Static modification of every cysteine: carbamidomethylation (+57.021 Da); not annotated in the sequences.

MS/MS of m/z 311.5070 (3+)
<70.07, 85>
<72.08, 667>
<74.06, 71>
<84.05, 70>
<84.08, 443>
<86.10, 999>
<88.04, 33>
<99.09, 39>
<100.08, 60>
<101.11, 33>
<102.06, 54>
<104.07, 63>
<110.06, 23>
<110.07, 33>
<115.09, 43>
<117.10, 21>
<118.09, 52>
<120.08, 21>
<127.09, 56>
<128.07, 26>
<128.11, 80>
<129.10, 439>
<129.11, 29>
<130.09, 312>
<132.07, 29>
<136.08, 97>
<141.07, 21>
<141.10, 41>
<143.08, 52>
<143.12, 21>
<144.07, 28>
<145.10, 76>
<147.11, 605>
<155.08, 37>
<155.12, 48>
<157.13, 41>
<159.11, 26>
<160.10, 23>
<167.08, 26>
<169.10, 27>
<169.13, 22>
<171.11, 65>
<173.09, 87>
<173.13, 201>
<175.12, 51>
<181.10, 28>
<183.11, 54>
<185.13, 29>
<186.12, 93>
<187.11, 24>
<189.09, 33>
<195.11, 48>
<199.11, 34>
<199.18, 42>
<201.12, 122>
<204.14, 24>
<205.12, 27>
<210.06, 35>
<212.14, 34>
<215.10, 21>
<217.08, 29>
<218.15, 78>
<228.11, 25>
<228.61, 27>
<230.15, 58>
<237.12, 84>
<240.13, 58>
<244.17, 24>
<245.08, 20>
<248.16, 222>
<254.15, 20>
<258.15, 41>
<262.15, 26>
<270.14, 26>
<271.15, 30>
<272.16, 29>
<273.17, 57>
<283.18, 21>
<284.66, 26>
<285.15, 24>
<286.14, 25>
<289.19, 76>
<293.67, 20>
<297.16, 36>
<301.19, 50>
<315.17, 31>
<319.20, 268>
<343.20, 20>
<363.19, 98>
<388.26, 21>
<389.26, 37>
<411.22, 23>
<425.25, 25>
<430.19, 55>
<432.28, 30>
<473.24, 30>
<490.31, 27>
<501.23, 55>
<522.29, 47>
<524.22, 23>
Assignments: y1 = 147.11; y1(2+) = 74.06; y2 = 248.16; y3 = 319.20; y3(2+) = 160.10; y4 = 432.28; b2 = 186.12; b3 = 315.17; b4 = 430.19; b5 = 501.23; y1-H2O = 129.10; y1-NH3 = 130.09; y2-H2O = 230.15; y3-H2O = 301.19; b2-NH3 = 169.10; b3-H2O = 297.16; a5 = 473.24; imm E-H2O = 84.05; imm K-NH3 = 84.08; imm L/I = 86.10; imm D = 88.04; imm K = 101.11; imm E = 102.06
Candidate: GKEDALATK [firm]
Modifications: none; Chemical formula: C39H69N11O15; Cleavages seen: 7 of 8; Organism: Caenorhabditis elegans

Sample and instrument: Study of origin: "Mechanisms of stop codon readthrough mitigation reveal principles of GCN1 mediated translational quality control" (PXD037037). Species listed for the study: Caenorhabditis elegans and Homo sapiens. Digest: trypsin. Tandem mass spectra were obtained on Q Exactive HF by means of HCD fragmentation.